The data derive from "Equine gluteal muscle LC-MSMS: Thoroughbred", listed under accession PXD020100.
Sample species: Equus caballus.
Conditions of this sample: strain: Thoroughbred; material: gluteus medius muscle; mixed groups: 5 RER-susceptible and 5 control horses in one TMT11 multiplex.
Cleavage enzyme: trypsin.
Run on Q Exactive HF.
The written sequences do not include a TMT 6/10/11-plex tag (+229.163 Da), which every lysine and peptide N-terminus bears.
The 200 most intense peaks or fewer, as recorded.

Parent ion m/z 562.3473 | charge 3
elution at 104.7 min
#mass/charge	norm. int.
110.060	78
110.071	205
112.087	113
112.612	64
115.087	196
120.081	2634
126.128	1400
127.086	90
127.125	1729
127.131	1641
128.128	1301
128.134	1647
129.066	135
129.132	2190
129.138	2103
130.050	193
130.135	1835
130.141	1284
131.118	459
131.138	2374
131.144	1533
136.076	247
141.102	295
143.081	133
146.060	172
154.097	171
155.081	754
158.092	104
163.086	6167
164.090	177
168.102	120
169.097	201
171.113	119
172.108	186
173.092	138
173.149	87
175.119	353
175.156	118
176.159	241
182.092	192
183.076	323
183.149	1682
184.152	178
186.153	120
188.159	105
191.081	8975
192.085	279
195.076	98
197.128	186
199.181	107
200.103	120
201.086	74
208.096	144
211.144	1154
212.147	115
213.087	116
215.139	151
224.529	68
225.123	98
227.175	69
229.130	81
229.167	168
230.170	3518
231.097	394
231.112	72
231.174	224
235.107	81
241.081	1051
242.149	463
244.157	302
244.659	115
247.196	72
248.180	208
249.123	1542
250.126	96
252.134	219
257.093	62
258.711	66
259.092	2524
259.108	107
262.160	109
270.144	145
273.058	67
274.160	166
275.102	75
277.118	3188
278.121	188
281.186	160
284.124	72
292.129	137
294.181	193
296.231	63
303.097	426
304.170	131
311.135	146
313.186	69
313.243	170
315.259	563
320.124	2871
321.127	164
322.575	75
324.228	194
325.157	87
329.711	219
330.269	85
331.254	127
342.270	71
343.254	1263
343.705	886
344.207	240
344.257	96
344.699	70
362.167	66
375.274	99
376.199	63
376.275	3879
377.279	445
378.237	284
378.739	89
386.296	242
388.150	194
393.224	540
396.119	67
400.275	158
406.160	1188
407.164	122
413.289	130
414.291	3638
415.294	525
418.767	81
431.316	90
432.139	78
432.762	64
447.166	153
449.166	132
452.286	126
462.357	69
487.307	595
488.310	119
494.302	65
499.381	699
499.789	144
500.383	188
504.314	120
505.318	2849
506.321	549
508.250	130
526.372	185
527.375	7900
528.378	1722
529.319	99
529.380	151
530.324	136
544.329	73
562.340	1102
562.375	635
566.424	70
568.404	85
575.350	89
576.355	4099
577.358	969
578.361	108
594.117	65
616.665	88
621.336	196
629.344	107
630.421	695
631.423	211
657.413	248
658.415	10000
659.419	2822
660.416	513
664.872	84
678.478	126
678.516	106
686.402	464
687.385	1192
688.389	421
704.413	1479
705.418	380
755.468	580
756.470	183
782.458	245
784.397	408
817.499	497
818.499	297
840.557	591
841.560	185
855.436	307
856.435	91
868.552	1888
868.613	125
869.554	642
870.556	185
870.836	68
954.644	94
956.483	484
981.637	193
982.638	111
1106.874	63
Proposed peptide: IALMPLLQAEK (99%)
Mods: only the fixed ones
Molecular formula: C72[13C]8H139N15[15N]2O19S
Monoisotopic mass: 1684.0363 Da
Explained intensity: 63%
Bonds covered: 10 of 10
Order not shown by the fragments: none
Explained peaks:
  658.415 b4
  527.375 b3
  576.355 y3
  376.275 y1
  414.291 b2
  230.170 tag ion
  505.318 y2
  659.419 b4 iso1
  131.138 reporter ion
  129.132 reporter ion
  129.138 reporter ion
  868.552 b6
  130.135 reporter ion
  127.125 reporter ion
  528.378 b3 iso1
  183.149 int PL-CO
  128.134 reporter ion
  127.131 reporter ion
  131.144 reporter ion
  704.413 y4
  126.128 reporter ion
  128.128 reporter ion
  130.141 reporter ion
  343.254 b1
  687.385 y4-NH3
  211.144 int PL
  577.358 y3 iso1
  343.705 y4-H2O^2+
  499.381 a3
  630.421 a4
  869.554 b6 iso1
  487.307 y2-H2O
  840.557 a6
  755.468 b5
  315.259 a1
  506.321 y2 iso1
  415.294 b2 iso1
  660.416 b4 iso2
  817.499 y5
  686.402 y4-H2O
  242.149 int LQ
  377.279 y1 iso1
  688.389 y4-NH3 iso1
  705.418 y4 iso1
  183.076 int AE-H2O
  244.157 y2-H2O^2+
  818.499 y5 iso1
  386.296 a2
  344.207 y4-H2O^2+ iso1
  231.174 tag ion iso1
  631.423 a4 iso1
  324.228 int PLL
  981.637 b7
  500.383 a3 iso1
  172.108 int QA-CO
  841.560 a6 iso1
  870.556 b6 iso2
  756.470 b5 iso1
  184.152 int PL-CO iso1
  529.380 b3 iso2
  173.092 int AE-CO
  452.286 int PLLQ
  200.103 int QA
  488.310 y2-H2O iso1
  244.659 y2-H2O^2+ iso1
  212.147 int PL iso1
  982.638 b7 iso1
  578.361 y3 iso2
  199.181 int LL-CO
  344.257 b1 iso1
  201.086 int AE
  227.175 int LL
  313.186 int LQA